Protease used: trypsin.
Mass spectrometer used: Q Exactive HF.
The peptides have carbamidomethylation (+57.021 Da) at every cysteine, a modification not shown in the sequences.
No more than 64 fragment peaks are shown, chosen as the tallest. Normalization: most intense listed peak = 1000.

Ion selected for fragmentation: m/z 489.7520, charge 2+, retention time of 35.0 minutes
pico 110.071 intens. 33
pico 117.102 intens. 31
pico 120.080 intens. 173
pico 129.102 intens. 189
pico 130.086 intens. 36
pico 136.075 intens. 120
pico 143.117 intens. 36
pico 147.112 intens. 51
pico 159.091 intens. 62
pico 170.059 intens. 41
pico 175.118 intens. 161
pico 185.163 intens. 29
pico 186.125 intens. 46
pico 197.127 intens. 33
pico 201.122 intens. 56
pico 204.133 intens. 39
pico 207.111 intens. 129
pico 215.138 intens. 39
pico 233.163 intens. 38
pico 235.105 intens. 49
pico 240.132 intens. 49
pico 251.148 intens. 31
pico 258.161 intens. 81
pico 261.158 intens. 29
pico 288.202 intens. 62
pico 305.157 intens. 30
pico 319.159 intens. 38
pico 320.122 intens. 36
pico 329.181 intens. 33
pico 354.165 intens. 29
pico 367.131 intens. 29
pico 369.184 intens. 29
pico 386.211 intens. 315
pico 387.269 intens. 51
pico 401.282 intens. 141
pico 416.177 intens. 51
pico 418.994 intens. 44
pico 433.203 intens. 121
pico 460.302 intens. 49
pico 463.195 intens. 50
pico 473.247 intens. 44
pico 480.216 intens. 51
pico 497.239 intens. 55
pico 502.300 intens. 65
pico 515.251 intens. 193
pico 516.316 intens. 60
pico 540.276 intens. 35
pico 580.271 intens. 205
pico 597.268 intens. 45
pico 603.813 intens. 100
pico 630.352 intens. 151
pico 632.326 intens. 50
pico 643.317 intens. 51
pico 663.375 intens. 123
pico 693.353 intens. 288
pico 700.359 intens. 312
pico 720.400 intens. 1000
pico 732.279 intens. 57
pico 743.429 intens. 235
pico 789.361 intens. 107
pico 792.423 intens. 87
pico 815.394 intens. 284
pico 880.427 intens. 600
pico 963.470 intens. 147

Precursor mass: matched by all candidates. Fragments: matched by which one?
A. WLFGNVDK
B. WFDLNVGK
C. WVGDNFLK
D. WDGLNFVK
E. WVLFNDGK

E

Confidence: firm
Explained peaks:
147.112 y1
204.133 y2
319.159 y3
433.203 y4
580.271 y5
693.353 y6
792.423 y7
129.102 y1-H2O
130.086 y1-NH3
186.125 y2-H2O
416.177 y4-NH3
643.317 b5-NH3
258.161 a2
120.080 F immonium
159.091 W immonium